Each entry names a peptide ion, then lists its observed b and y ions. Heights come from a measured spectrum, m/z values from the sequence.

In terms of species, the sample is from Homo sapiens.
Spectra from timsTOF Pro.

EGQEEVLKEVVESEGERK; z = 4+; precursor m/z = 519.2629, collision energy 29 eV
315.130 44 b(3)
353.180 76 y(6)(2+)
417.701 46 y(7)(2+)
432.257 43 y(3)
467.235 42 y(8)(2+)
489.278 74 y(4)
573.215 23 b(5)
618.321 71 y(5)
645.338 29 y(11)(2+)
672.284 47 b(6)
701.880 32 y(12)(2+)
705.353 100 y(6)
751.415 20 y(13)(2+)
785.368 11 b(7)
834.395 36 y(7)
880.457 16 y(15)(2+)
913.463 39 b(8)
933.464 20 y(8)
1042.505 31 b(9)
1141.573 36 b(10)

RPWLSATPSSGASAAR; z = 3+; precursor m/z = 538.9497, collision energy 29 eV
246.156 80 y(2)
254.161 35 b(2)
320.682 32 b(5)(2+)
402.204 56 y(9)(2+)
404.225 47 y(4)
406.724 54 b(7)(2+)
440.240 29 b(3)
475.262 23 y(5)
532.284 43 y(6)
553.325 25 b(4)
606.312 35 b(12)(2+)
619.316 94 y(7)
640.357 53 b(5)
649.828 80 b(13)(2+)
706.348 74 y(8)
711.394 23 b(6)
720.865 40 b(15)(2+)
729.870 52 y(15)(2+)
803.401 100 y(9)
812.441 74 b(7)
996.526 20 b(9)
1062.517 16 y(12)

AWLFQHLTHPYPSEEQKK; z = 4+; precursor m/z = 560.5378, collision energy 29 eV
258.124 26 b(2)
275.208 62 y(2)
371.208 53 b(3)
403.266 32 y(3)
423.222 28 y(7)(2+)
499.266 52 b(8)(2+)
518.276 41 b(4)
532.309 45 y(4)
553.280 39 y(9)(2+)
646.335 34 b(5)
661.352 15 y(5)
672.333 100 y(11)(2+)
697.854 44 b(11)(2+)
728.875 40 y(12)(2+)
748.384 33 y(6)
783.394 12 b(6)
789.896 44 b(13)(2+)
797.405 29 y(13)(2+)
845.436 85 y(7)
896.478 16 b(7)
918.939 46 b(15)(2+)
934.968 40 y(15)(2+)
1008.500 22 y(8)
1105.552 14 y(9)
1231.637 5 b(10)

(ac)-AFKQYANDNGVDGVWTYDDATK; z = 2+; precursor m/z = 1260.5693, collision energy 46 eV
389.218 54 b(3)
434.225 88 y(4)
517.277 96 b(4)
549.251 100 y(5)
680.340 36 b(5)
712.315 67 y(6)
751.377 40 b(6)
813.362 9 y(7)
980.447 23 b(8)
999.442 58 y(8)
1094.490 44 b(9)
1098.510 54 y(9)
1151.512 62 b(10)
1155.532 22 y(10)
1250.580 8 b(11)
1365.607 42 b(12)

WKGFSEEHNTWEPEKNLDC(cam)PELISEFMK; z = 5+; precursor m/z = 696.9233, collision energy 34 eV
315.182 32 b(2)
425.222 100 y(3)
501.227 82 b(8)(2+)
547.284 30 y(9)(2+)
558.249 58 b(9)(2+)
608.773 63 b(10)(2+)
641.296 66 y(5)
701.812 38 b(11)(2+)
735.346 43 b(6)
754.380 76 y(6)
766.334 65 b(12)(2+)
864.389 6 b(7)
867.464 50 y(7)
879.381 70 b(14)(2+)
996.507 16 y(8)
1000.450 44 b(16)(2+)
1001.448 26 b(8)
1093.560 15 y(9)
1114.506 67 b(18)(2+)
1368.617 33 y(11)
1402.617 26 b(11)

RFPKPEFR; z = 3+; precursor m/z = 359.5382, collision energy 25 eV
304.177 48 b(2)
322.187 43 y(2)
401.230 24 b(3)
451.230 100 y(3)
548.283 75 y(4)
676.378 27 y(5)

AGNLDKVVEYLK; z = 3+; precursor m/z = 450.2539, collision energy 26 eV
243.109 74 b(3)
260.197 56 y(2)
326.189 41 y(5)(2+)
356.193 44 b(4)
399.229 69 b(8)(2+)
423.260 66 y(3)
439.771 100 y(7)(2+)
497.284 72 y(8)(2+)
552.303 53 y(4)
553.826 74 y(9)(2+)
599.315 65 b(6)
610.848 61 y(10)(2+)
639.359 75 y(11)(2+)
651.371 54 y(5)
698.383 30 b(7)
750.440 53 y(6)
878.535 21 y(7)
926.494 57 b(9)
993.562 67 y(8)

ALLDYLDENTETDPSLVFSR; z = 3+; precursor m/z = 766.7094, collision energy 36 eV
403.232 100 y(7)(2+)
409.219 48 y(3)
413.239 83 b(4)
508.288 79 y(4)
621.372 55 y(5)
689.387 10 b(6)
708.404 59 y(6)
805.457 86 y(7)
1021.531 34 y(9)
1047.499 60 b(9)